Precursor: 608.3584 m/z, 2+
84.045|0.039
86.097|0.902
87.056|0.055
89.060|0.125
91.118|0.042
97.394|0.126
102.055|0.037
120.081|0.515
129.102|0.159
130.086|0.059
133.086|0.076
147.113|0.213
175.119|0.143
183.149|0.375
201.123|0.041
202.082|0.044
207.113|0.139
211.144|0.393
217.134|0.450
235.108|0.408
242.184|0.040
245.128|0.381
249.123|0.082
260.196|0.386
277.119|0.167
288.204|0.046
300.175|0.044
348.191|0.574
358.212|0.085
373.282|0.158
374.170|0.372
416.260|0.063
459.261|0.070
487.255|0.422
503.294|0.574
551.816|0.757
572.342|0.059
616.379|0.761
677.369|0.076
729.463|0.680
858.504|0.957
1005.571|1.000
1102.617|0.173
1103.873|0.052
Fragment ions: {"175.119": "y1", "288.204": "y2", "416.260": "y3", "503.294": "y4", "616.379": "y5", "729.463": "y6", "858.504": "y7", "1005.571": "y8", "1102.617": "y9", "551.816": "y9++", "211.144": "b2", "358.212": "b3", "487.255": "b4", "183.149": "a2", "459.261": "a4", "201.123": "int(LS)", "217.134": "int(PF-CO)", "245.128": "int(PF)", "249.123": "int(FE-CO)", "277.119": "int(FE)", "374.170": "int(PFE)", "84.045": "immonium E-H2O", "86.097": "immonium L/I", "102.055": "immonium E", "120.081": "immonium F"}
Match: LPFEILSQLR [99%]
Formula: C57H94N14O15 | Monoisotopic mass: 1214.7023 Da | Error: -0.1 ppm | Matched intensity: 77% | Cleavages seen: 9 of 9 | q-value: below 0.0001 | From protein: glutathione transferase (NEZAVI_LOCUS242, A0A9P0DXL8) | Taxon: Nezara viridula | Observed mass: 1214.702 Da | Order not shown by the fragments: none

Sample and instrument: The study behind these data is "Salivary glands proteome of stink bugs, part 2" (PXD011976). This sample is of Nezara viridula origin. Sample details: material: salivary glands; sex and stage: mature female; extract: soluble protein extract, trypsin digest. Digestion of the proteins employed trypsin. What were the spectra measured on? Q Exactive Plus.